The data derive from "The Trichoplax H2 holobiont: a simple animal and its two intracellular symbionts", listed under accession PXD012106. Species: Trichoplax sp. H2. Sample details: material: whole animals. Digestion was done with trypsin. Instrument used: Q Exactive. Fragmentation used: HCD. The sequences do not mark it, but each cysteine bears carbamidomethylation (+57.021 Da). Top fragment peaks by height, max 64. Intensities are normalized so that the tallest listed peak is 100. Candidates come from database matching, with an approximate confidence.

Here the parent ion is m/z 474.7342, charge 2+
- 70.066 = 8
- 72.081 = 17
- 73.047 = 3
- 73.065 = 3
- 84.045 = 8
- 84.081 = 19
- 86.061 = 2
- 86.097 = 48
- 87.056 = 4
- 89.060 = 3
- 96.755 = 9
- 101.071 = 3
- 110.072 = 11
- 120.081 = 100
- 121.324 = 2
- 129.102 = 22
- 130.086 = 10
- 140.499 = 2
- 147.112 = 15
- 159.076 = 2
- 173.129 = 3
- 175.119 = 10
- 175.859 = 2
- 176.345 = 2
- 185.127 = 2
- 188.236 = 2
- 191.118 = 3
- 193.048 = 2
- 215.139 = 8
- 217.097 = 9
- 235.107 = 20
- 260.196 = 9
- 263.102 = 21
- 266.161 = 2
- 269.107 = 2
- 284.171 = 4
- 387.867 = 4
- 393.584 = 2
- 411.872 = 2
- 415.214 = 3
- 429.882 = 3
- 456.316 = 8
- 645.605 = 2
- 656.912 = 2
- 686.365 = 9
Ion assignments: 147.112 y1, 284.171 y2, 415.214 y3, 686.365 y6, 263.102 b2, 129.102 y1-18, 130.086 y1-17, 266.161 y2-18, 235.107 a2, 159.076 int AS, 269.107 int MH, 84.081 immonium K-17, 86.097 immonium L/I, 110.072 immonium H, 120.081 immonium F
Shortlist:
#1 FDASIMHK, probability 90%
Modifications: none
Share of listed intensity explained: 67%
Backbone bonds with an ion: 4 of 7
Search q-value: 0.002
Source protein: HP domain-containing protein (TRIADDRAFT_54421, B3RRZ6)
Residues: 393-400
Measured neutral mass: 947.454 Da
Order taken from the database: F1-D2, A3-I5